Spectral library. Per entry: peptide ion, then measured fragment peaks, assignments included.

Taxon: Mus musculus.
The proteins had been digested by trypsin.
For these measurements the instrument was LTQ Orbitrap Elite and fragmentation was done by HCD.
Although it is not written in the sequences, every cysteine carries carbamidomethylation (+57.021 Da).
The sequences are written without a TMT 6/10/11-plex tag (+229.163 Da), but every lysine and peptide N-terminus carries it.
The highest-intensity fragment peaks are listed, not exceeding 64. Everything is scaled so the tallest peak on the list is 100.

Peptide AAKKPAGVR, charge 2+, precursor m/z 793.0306
156.123 14
157.132 3
158.130 4
159.133 7
173.150 3
175.119 16 (y1)
175.157 3
186.152 4
188.160 5
230.170 54 (tag ion)
248.181 5
273.213 7 (a1)
301.208 7 (b1)
331.211 4 (y3)
372.245 4 (b2)
499.298 13 (y5)
529.885 4
543.886 2 (b4²⁺)
544.381 3
627.929 3 (b6²⁺)
642.926 3 (y8²⁺)
656.439 4 (b7²⁺)
691.977 3
701.510 3 (a3)
705.968 4 (b8²⁺)
706.959 5
714.475 5
714.980 8
715.475 8
729.502 7 (b3)
763.015 7
772.015 5
784.020 6 (prec-H2O²⁺)
784.518 28 (prec-NH3²⁺)
839.533 3 (y6-NH3)
856.557 5 (y6)
903.650 3
928.633 4
929.637 5
930.640 5
931.647 11
1058.767 3
1086.746 4
1109.666 5
1225.830 2
1253.819 3
1255.833 4
1257.795 3
1273.838 3
1284.870 5
1285.846 3
1311.878 3 (b7)
1354.861 3
1355.897 10
1368.896 2
1369.934 4
1409.908 12
1410.911 16
1412.912 26
1425.920 3
1426.932 35
1427.933 55
1429.938 100
1431.927 5
Estimated confidence: 0.99

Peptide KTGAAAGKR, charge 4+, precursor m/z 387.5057
112.087 14 (Imm-R-NH3)
115.087 9
158.093 10 (y1-NH3)
159.077 9
175.119 53 (y1)
176.160 7
188.160 8
230.115 7 (internal-TGA)
230.171 95 (tag ion)
280.221 19
330.271 11
366.239 6 (y5²⁺)
373.253 22 (b3²⁺)
376.752 6
394.775 31
408.272 6
408.772 52 (b4²⁺)
415.289 9
429.305 6
430.287 17
432.315 7
433.310 6
439.953 19
444.290 36 (b5²⁺)
448.967 11
457.957 10
458.293 18
458.960 14
463.297 9
463.631 78
463.965 96
464.634 100
472.961 6
474.301 7
479.809 8 (b6²⁺)
480.794 23 (y8²⁺)
483.640 8
484.306 8
508.322 7 (b7²⁺)
515.351 9 (y2-NH3)
516.832 9
529.370 9
572.373 32 (y3-NH3)
580.361 8
580.861 9
581.864 11
594.882 6
607.368 11
610.377 9
615.879 54
618.890 46
629.878 8
631.373 7
633.387 8
643.411 15 (y4-NH3)
645.386 6
714.449 7 (y5-NH3)
859.534 7 (y7)
943.558 6 (y8-NH3)
960.584 14 (y8)
1072.622 13
1075.627 8
1078.638 6
1081.656 10
Estimated confidence: 0.99